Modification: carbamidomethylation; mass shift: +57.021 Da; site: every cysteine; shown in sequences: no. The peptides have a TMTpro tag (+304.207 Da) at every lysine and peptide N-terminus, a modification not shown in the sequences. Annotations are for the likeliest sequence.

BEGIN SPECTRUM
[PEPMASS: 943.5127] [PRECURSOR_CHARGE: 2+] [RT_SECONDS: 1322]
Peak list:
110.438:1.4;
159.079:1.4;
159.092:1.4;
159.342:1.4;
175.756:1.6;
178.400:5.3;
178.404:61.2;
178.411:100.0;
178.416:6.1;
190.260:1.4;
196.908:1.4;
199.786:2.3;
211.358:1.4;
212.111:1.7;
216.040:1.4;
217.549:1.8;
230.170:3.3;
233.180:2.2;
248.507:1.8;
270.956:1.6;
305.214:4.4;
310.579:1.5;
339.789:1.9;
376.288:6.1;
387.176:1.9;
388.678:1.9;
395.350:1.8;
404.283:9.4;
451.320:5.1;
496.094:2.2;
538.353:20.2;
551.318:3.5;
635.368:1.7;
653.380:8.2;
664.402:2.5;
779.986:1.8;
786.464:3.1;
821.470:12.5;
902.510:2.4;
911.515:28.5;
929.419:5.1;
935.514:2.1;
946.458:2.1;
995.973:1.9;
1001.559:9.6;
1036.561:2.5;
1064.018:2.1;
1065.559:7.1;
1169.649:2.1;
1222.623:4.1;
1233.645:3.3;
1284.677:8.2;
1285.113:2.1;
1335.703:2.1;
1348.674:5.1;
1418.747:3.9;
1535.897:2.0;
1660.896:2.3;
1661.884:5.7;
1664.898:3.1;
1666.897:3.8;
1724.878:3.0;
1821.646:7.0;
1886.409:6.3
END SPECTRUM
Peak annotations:
| m/z | ion |
|---|---|
| 305.21 | cleaved tag |
| 376.29 | a1 |
| 404.28 | b1 |
| 451.32 | y1 |
| 538.35 | y2 |
| 551.32 | b2 |
| 635.37 | y3-H2O |
| 653.38 | y3 |
| 664.40 | b3 |
| 786.46 | b5-CH4SO |
| 821.47 | y5 |
| 911.52 | parent-CH4SO 2+ |
| 935.51 | y6 |
| 1001.56 | b7-CH4SO |
| 1036.56 | y7 |
| 1065.56 | b7 |
| 1169.65 | b9-CH4SO |
| 1222.62 | y9 |
| 1233.65 | b9 |
| 1284.68 | b10-CH4SO |
| 1335.70 | y10 |
| 1348.67 | b10 |
| 1418.75 | y11-CH4SO |
Peptide candidates:
1. VM(ox)LGETNPADSK (99%)
Precursor mass error: -0.2 ppm
Observed mass: 1885.011 Da

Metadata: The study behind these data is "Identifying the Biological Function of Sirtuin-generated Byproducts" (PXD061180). Sample origin: Homo sapiens. The sample: strain: HCT116; material: cell lysate; extract: soluble fraction after 48-58 °C heat gradient; multiplexed treatments: water control, O-acetyl-ADP-ribose, ADP-ribose, nicotinamide, NAD, AMP (1 mM each). Digestion enzyme: trypsin. Tandem mass spectra were obtained on Orbitrap Fusion Lumos by means of HCD fragmentation.